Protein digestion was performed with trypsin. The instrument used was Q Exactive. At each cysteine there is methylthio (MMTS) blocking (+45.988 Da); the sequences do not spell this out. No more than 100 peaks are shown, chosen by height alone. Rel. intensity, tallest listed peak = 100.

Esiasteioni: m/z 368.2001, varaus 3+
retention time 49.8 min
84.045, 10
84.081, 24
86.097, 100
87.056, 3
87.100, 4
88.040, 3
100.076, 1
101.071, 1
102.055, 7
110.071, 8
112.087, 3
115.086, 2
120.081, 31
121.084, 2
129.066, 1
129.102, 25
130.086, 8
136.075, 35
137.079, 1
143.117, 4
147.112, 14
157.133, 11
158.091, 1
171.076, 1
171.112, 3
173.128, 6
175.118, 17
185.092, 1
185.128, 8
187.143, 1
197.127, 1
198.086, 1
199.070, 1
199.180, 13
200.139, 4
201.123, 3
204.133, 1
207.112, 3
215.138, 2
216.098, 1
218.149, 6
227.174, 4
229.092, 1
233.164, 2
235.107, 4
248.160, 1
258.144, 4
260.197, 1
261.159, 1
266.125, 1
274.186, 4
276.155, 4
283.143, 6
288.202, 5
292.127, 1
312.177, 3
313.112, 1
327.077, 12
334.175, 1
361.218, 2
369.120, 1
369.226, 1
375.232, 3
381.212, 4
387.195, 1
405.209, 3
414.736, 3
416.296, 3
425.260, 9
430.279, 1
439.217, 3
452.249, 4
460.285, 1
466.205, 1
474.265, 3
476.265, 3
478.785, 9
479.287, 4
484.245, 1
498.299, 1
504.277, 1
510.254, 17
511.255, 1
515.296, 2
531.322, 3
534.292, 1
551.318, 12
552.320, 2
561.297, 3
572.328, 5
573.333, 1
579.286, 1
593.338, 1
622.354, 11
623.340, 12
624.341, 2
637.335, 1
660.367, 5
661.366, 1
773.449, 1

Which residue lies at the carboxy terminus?
That is arginine (R).

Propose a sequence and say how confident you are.
TNNLEDKLR (prob. 0.99)

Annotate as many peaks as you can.
ion	m/z
imm(E-H2O)	84.045
imm(K-NH3)	84.081
imm(L/I)	86.097
imm(N)	87.056
imm(L/I) M+1	87.100
imm(D)	88.040
imm(E)	102.055
imm(R-NH3)	112.087
y1-NH3	158.091
y1	175.118
b2-H2O	198.086
b2-NH3	199.070
y3-NH3^2	200.139
b2	216.098
y2	288.202
b3-NH3	313.112
y3	416.296
y4	531.322
y5	660.367
y5 M+1	661.366
y6	773.449
Likely interfering peptide: LAVAYAK (2+), giving y1 147.112, b2 185.128, y2 218.149, y3 381.212, y4 452.249, y5 551.318, y6 622.354